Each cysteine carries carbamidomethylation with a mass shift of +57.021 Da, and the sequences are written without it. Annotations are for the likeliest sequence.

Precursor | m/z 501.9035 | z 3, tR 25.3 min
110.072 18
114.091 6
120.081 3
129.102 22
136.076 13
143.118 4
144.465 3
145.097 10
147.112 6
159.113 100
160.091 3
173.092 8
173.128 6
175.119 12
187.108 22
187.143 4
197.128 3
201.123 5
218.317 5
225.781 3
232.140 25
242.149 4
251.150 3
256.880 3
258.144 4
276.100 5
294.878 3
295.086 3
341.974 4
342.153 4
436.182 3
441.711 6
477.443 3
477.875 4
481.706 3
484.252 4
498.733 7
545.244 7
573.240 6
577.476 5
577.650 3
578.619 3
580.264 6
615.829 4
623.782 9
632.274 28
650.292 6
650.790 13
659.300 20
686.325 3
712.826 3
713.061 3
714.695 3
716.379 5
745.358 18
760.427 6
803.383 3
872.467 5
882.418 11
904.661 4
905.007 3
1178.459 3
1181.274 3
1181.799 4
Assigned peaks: 159.113 a2 | 632.274 y6 | 232.140 y2 | 187.108 b2 | 659.300 y12(2+) | 110.072 immonium H | 745.358 y7 | 650.790 y12-17(2+) | 136.076 immonium Y | 175.119 y1 | 882.418 y8 | 623.782 y11(2+) | 498.733 y9(2+) | 650.292 y12-18(2+) | 580.264 y10(2+) | 441.711 y8(2+) | 258.144 b3 | 251.150 internal HL | 436.182 internal ASYN
Proposed peptide: SVASYNHLGNNDGR
Assignment confidence: confident
Elemental formula: C61H94N22O23
Theoretical neutral mass: 1502.6862 Da
Precursor mass error: +1.6 ppm
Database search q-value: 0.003
Protein's organism: Phaffia rhodozyma

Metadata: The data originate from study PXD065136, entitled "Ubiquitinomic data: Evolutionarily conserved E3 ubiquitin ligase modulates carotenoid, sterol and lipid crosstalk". The sample was sourced from Phaffia rhodozyma. Sample details: strain: CBS 6938; material: cells; time: 12 h culture; extract: K-ε-GG ubiquitin remnant peptide enrichment. Digested with trypsin. The spectra come from Q Exactive HF-X, and fragmentation was by HCD.